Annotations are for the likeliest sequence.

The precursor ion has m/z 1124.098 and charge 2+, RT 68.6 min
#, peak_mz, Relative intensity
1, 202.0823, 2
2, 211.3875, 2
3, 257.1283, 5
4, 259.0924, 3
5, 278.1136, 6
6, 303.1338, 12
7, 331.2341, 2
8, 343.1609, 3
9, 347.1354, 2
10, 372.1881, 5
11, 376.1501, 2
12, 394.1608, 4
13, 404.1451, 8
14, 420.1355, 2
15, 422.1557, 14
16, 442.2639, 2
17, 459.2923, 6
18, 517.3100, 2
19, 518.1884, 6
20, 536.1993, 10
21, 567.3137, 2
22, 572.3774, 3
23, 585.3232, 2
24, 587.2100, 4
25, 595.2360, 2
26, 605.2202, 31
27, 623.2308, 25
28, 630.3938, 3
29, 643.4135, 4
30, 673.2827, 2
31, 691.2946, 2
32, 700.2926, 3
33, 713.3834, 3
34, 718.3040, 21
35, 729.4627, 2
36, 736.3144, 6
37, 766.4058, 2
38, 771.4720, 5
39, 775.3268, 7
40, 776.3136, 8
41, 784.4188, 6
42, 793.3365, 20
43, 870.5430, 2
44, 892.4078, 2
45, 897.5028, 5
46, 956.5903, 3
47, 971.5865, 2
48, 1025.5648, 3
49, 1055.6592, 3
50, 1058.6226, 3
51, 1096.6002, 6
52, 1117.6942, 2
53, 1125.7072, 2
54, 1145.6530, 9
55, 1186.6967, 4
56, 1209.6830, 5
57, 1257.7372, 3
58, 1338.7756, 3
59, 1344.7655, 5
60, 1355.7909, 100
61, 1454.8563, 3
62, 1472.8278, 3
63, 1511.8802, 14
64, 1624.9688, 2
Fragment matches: 202.0823 is internal NS, 259.0924 is b2, 278.1136 is internal YN, 331.2341 is y3, 372.1881 is internal NSLG, 394.1608 is a3, 404.1451 is b3-18, 422.1557 is b3, 442.2639 is y4-17, 459.2923 is y4, 518.1884 is b4-18, 536.1993 is b4, 572.3774 is y5, 585.3232 is internal PISSTV, 595.2360 is a5, 605.2202 is b5-18, 623.2308 is b5, 643.4135 is y6, 718.3040 is b6-18, 736.3144 is b6, 771.4720 is y7, 775.3268 is b7-18, 776.3136 is b7-17, 793.3365 is b7, 870.5430 is y8, 892.4078 is b8, 971.5865 is y9, 1058.6226 is y10, 1145.6530 is y11, 1355.7909 is y13, 1454.8563 is y14, 1511.8802 is y15, 1624.9688 is y16
Plausible peptides:
#1 [Formyl]-ETYNSLGVPISSTVQAIQAIK, tentative
#2 ET[Formyl]YNSLGVPISSTVQAIQAIK, speculative
The fragments leave the site open.
Source protein: Allophycocyanin beta chain (apcB, Q01952)
Protein positions: 114-134
Observed mass: 2246.181 Da

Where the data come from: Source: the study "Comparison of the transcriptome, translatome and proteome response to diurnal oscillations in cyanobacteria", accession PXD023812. The sample was sourced from Synechocystis sp. PCC 6803 substr. GT-I. Sample conditions: strain: PCC 6803 substrain GT-I; material: cells; medium: BG-11; setting: turbidostat photobioreactor, artificial day-night light regime, 7% CO2. Peptides were produced with trypsin as the protease. Measured on Q Exactive HF (HCD).